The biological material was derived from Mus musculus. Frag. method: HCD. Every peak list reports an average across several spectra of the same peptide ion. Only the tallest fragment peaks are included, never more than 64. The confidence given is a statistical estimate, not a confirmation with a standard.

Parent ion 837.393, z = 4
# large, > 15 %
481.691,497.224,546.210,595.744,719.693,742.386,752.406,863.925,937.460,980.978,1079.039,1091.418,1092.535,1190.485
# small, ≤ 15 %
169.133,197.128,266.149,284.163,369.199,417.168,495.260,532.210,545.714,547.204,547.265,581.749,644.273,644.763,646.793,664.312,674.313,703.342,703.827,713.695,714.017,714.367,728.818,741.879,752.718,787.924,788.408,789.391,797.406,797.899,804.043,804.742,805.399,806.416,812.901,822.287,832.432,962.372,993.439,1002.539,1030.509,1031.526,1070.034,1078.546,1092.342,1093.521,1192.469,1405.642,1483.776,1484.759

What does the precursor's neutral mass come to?
3345.543 Da, found by subtracting 1.00728 from the m/z and multiplying the difference by 4.

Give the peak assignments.
169.133 = internal VP-CO; 197.128 = internal VP; 266.149 = internal PVS-H2O; 284.163 = internal PVS; 369.199 = b2; 417.168 = b6(2+); 481.691 = b7(2+); 495.260 = y12(3+); 497.224 = b8-H3PO4(2+); 546.210 = b8(2+); 595.744 = b9(2+); 644.273 = b10(2+); 644.763 = b10(2+) M+1; 664.312 = b5-H3PO4; 674.313 = internal PVSFDQ; 719.693 = y18(3+); 742.386 = y12(2+); 752.406 = y5; 752.718 = y19(3+); 797.406 = y13-H2O(2+); 797.899 = y13-NH3(2+); 806.416 = y13(2+); 812.901 = parent-H3PO4(4+); 863.925 = y14(2+); 937.460 = y15(2+); 962.372 = b7; 980.978 = y16(2+); 1002.539 = y7; 1030.509 = y17(2+); 1070.034 = y18-H2O(2+); 1079.039 = y18(2+); 1091.418 = b8; 1190.485 = b9; 1483.776 = y12; 1484.759 = y12 M+1

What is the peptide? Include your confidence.
(itraq4)-SHPS(ph)EAEEVPVSFDQPPEGTHLPSYNK(itraq4) (prob. 99%)

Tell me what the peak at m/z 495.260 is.
At m/z 495.260 the ion is y12(3+), which denotes the last 12 residues (PPEGTHLPSYNK), charge 3+.